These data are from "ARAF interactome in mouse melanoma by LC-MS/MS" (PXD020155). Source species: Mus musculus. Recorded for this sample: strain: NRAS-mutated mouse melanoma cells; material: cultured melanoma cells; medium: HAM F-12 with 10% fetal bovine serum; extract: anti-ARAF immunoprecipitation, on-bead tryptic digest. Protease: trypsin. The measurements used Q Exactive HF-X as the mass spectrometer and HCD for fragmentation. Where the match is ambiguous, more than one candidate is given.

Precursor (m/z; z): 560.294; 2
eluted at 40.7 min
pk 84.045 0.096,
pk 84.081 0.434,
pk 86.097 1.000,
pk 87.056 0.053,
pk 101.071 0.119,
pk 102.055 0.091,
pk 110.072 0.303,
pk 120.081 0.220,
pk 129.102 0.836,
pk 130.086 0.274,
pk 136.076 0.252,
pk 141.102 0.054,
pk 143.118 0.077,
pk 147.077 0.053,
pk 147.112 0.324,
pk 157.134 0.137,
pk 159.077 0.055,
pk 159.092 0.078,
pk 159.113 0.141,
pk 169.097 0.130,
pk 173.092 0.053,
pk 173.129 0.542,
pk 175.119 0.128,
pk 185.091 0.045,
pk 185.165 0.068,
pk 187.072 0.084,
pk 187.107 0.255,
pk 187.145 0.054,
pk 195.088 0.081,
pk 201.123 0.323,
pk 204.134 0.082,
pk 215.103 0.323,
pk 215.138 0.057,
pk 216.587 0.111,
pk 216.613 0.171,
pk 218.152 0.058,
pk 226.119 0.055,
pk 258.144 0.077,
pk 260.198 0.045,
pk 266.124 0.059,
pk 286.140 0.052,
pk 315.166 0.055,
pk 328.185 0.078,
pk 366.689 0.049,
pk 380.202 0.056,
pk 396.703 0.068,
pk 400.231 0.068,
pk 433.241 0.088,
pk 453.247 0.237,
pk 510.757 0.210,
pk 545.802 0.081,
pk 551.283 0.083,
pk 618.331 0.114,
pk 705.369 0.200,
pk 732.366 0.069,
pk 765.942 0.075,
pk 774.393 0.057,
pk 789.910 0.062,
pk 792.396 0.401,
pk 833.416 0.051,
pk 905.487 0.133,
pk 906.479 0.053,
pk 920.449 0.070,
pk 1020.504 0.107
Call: VDLSSWREK - 99%
Chemical formula: C49H78N14O16; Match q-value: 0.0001; Protein: Guanine nucleotide-binding protein-like 1 (Gnl1, P36916); Residues: 302-310; Neutral mass: 1118.573 Da; Residues whose order the peaks leave open: W6-E8
Fragment assignments: 84.045 immonium E-H2O, 84.081 immonium K-NH3, 86.097 immonium L/I, 102.055 immonium E, 129.102 y1-H2O, 130.086 y1-NH3, 147.112 y1, 159.092 immonium W, 173.129 internal LS-CO, 187.107 a2, 201.123 internal LS, 215.103 b2, 258.144 y2-H2O, 328.185 b3, 396.703 y6^2+, 453.247 y7^2+, 510.757 y8^2+, 551.283 precursor-H2O^2+, 618.331 y4, 705.369 y5, 774.393 y6-H2O, 792.396 y6, 905.487 y7, 1020.504 y8